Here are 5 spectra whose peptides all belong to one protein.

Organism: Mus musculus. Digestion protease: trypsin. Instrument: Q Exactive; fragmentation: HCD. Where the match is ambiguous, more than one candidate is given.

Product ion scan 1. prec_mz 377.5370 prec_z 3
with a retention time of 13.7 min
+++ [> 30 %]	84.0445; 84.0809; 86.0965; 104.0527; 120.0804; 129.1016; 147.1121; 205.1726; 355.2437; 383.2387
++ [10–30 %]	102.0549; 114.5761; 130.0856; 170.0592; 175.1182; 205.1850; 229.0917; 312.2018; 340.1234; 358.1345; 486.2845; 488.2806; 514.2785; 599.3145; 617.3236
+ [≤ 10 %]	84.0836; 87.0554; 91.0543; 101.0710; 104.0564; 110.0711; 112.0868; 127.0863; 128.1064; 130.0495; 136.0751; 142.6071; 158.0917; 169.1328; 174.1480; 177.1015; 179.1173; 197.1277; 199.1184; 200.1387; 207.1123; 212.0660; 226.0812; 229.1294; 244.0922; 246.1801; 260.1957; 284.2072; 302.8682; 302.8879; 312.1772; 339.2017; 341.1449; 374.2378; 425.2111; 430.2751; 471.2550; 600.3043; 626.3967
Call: (+42.01)-RLAMENNIK
Match confidence: 90%
Other possibilities: none found
Marked peaks:
  147.1121 y1+
  260.1957 y2+
  374.2378 y3+
  488.2806 y4+
  617.3236 y5+
  199.1184 b1+
  312.2018 b2+
  383.2387 b3+
  514.2785 b4+
  129.1016 y1-H2O+
  130.0856 y1-NH3+
  471.2550 y4-NH3+
  599.3145 y5-H2O+
  284.2072 a2+
  355.2437 a3+
  486.2845 a4+
  226.0812 internal-EN-H2O
  229.0917 internal-NN
  244.0922 internal-EN
  340.1234 internal-ENN-H2O
  358.1345 internal-ENN
  84.0445 immonium E-H2O
  84.0809 immonium K-NH3
  86.0965 immonium L/I
  87.0554 immonium N
  102.0549 immonium E
  104.0527 immonium M
  112.0868 immonium R-NH3

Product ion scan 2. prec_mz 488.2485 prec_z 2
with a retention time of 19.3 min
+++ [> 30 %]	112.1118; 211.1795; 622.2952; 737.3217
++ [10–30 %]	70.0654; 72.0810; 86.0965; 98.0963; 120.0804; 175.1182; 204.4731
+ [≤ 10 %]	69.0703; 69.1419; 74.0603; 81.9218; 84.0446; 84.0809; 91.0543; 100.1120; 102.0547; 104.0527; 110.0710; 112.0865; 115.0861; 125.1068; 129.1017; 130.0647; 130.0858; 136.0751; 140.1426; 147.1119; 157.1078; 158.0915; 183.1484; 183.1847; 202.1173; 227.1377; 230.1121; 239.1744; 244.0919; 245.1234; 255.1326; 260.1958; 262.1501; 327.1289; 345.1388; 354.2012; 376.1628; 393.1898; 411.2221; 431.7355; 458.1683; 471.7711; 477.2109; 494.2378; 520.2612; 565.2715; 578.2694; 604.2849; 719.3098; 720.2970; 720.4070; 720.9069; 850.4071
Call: (+26.02)-VIDGATMSR
Match confidence: 90%
Other possibilities: none found
Marked peaks:
  175.1182 y1+
  262.1501 y2+
  393.1898 y3+
  494.2378 y4+
  565.2715 y5+
  622.2952 y6+
  737.3217 y7+
  850.4071 y8+
  239.1744 b2+
  354.2012 b3+
  411.2221 b4+
  157.1078 y1-H2O+
  158.0915 y1-NH3+
  245.1234 y2-NH3+
  376.1628 y3-NH3+
  477.2109 y4-NH3+
  604.2849 y6-H2O+
  719.3098 y7-H2O+
  720.2970 y7-NH3+
  98.0963 a1+
  211.1795 a2+
  230.1121 internal-GAT
  244.0919 internal-DGA
  345.1388 internal-DGAT
  72.0810 immonium V
  74.0603 immonium T
  86.0965 immonium L/I
  104.0527 immonium M
  112.0865 immonium R-NH3

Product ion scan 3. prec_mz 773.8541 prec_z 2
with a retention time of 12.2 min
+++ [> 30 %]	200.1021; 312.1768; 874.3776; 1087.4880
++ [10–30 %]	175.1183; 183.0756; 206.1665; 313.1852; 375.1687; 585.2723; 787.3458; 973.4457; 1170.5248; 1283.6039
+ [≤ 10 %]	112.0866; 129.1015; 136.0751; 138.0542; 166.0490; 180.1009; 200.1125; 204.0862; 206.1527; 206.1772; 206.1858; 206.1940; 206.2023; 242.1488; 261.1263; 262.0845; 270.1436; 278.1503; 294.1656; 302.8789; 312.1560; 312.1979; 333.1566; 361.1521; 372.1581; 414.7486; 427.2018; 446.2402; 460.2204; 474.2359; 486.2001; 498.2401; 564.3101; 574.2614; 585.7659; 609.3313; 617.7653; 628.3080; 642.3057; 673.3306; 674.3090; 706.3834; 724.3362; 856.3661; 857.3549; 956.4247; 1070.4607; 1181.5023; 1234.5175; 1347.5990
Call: AQIM(+15.99)NVSW(+15.99)SADHR
Match confidence: 90%
Other possibilities: none found
Marked peaks:
  175.1183 y1+
  312.1768 y2+
  427.2018 y3+
  498.2401 y4+
  585.2723 y5+
  787.3458 y6+
  874.3776 y7+
  973.4457 y8+
  1087.4880 y9+
  1234.5175 y10+
  617.7653 y10++
  1347.5990 y11+
  674.3090 y11++
  200.1021 b2+
  313.1852 b3+
  460.2204 b4+
  574.2614 b5+
  673.3306 b6+
  294.1656 y2-H2O+
  856.3661 y7-H2O+
  857.3549 y7-NH3+
  956.4247 y8-NH3+
  1070.4607 y9-NH3+
  1170.5248 y10-CH4SO+
  585.7659 y10-CH4SO++
  1283.6039 y11-CH4SO+
  642.3057 y11-CH4SO++
  183.0756 b2-NH3+
  609.3313 b6-CH4SO+
  242.1488 internal-QI
  261.1263 internal-IM(+15.99)
  262.0845 internal-M(+15.99)N
  361.1521 internal-M(+15.99)NV
  375.1687 internal-IM(+15.99)N
  474.2359 internal-IM(+15.99)NV
  112.0866 immonium R-NH3

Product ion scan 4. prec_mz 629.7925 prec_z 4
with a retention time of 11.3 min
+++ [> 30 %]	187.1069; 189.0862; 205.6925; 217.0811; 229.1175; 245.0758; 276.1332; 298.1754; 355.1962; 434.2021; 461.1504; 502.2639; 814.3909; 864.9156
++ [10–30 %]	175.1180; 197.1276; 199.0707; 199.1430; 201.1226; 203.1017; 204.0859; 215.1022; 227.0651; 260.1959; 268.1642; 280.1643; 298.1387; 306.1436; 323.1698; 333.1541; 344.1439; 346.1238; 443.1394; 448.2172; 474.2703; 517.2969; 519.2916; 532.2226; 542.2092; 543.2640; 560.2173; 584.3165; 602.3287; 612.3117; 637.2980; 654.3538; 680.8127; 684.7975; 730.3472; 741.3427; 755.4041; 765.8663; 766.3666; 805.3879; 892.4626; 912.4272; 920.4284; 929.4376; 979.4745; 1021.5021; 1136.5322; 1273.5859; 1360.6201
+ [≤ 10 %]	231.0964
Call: SEEDVVETPAVSHDEHTHQEIK
Match confidence: 99%
Other possibilities: none found
Marked peaks:
  260.1959 y2+
  517.2969 y4+
  654.3538 y5+
  755.4041 y6+
  892.4626 y7+
  1021.5021 y8+
  1136.5322 y9+
  1273.5859 y10+
  637.2980 y10++
  1360.6201 y11+
  680.8127 y11++
  730.3472 y12++
  765.8663 y13++
  814.3909 y14++
  543.2640 y14+++
  864.9156 y15++
  929.4376 y16++
  217.0811 b2+
  346.1238 b3+
  461.1504 b4+
  560.2173 b5+
  805.3879 y14-H2O++
  920.4284 y16-H2O++
  199.0707 b2-H2O+
  443.1394 b4-H2O+
  542.2092 b5-H2O+
  189.0862 a2+
  532.2226 a5+
  187.1069 internal-VS
  199.1430 internal-VV
  201.1226 internal-VE-CO
  203.1017 internal-ET-CO
  215.1022 internal-DV
  227.0651 internal-ED-H2O
  229.1175 internal-VE
  231.0964 internal-ET
  245.0758 internal-ED
  268.1642 internal-PAV
  344.1439 internal-EDV
  355.1962 internal-PAVS
  766.3666 y13++ M+1

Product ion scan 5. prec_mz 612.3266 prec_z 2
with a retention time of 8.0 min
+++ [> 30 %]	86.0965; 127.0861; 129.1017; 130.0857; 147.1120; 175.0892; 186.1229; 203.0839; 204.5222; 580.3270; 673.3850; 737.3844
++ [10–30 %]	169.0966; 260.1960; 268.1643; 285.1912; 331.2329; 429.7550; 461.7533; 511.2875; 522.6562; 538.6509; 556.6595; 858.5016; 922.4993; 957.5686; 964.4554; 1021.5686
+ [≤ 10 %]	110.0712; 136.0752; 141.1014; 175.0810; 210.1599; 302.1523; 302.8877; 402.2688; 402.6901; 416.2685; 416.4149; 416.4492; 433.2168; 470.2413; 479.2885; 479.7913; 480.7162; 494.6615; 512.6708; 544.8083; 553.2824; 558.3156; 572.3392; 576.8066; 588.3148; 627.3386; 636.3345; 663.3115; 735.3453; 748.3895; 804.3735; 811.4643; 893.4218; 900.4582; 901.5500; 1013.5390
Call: AMVK(+57.02)TM(+15.99)SAALK
Match confidence: 90%
Other possibilities: none found
Marked peaks:
  147.1120 y1+
  260.1960 y2+
  331.2329 y3+
  402.2688 y4+
  636.3345 y6+
  737.3844 y7+
  922.4993 y8+
  461.7533 y8++
  1021.5686 y9+
  511.2875 y9++
  576.8066 y10++
  203.0839 b2+
  302.1523 b3+
  588.3148 b5+
  735.3453 b6+
  893.4218 b8+
  964.4554 b9+
  129.1017 y1-H2O+
  130.0857 y1-NH3+
  572.3392 y6-CH4SO+
  673.3850 y7-CH4SO+
  858.5016 y8-CH4SO+
  429.7550 y8-CH4SO++
  957.5686 y9-CH4SO+
  479.2885 y9-CH4SO++
  544.8083 y10-CH4SO++
  470.2413 b4-NH3+
  804.3735 b7-H2O+
  402.6901 b7-H2O++
  900.4582 b9-CH4SO+
  1013.5390 b10-CH4SO+
  175.0892 a2+
  580.3270 prec-CH4SO++
  285.1912 internal-VK(+57.02)
  86.0965 immonium L/I
  479.7913 y9-CH4SO++ M+1

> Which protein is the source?
Lipoamide acyltransferase component of branched-chain alpha-keto acid dehydrogenase complex, mitochondrial (Dbt, P53395).

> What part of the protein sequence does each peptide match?
SEEDVVETPAVSHDEHTHQEIK (146-167), RLAMENNIK (179-187), AMVKTMSAALK (262-272), AQIMNVSWSADHR (441-453), VIDGATMSR (454-462).

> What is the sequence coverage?
The peptides include 64 of the 482 residues of the protein (13%).